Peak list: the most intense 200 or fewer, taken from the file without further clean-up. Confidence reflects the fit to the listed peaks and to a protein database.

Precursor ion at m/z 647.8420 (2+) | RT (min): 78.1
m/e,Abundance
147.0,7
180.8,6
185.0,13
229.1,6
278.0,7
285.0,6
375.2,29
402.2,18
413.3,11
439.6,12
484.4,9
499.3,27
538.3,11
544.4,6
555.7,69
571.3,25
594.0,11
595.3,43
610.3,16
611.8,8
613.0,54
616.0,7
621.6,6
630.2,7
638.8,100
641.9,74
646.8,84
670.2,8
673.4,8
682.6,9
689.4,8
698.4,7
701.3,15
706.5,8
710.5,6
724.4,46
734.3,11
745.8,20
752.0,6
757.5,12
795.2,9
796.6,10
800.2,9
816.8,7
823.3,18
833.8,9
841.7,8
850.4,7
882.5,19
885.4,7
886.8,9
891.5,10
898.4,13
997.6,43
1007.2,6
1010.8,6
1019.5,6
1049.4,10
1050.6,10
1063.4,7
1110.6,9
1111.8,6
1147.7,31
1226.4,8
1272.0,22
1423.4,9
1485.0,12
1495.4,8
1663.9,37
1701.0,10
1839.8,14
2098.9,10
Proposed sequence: AIIDSAEGYEVK
Confidence: 99%
Chemical formula: C57H91N13O21
Calculated monoisotopic mass: 1293.6452 Da
Precursor error: +18.7 ppm
Cleavages seen: 10 of 11
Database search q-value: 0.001
Protein: Bacterial repeat domain-containing protein (dnm_093410, A0A975GTL6)
Residues: 661-672
Measured neutral mass: 1293.669 Da
Order not fixed by the main ion series: A1-I2
Fragment annotation: 147.0 = y1, 185.0 = b2, 229.1 = y2-NH3, 375.2 = y3, 413.3 = b4, 499.3 = y9++, 538.3 = y4, 555.7 = y10++, 571.3 = b6, 595.3 = y5, 638.8 = precursor-H2O++, 706.5 = y6-H2O, 724.4 = y6, 757.5 = b8, 795.2 = y7, 882.5 = y8, 997.6 = y9, 1049.4 = b10, 1110.6 = y10

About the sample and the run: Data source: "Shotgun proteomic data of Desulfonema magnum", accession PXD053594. Organism: Desulfonema magnum str. Montpellier. Recorded for this sample: material: cells; medium: propionate; extract: whole-cell lysate, in-solution tryptic digest (shotgun). enzyme=trypsin. The data come from Bruker Daltonics amaZon series. Low-resolution MS/MS; allow 0.5 m/z on fragment masses.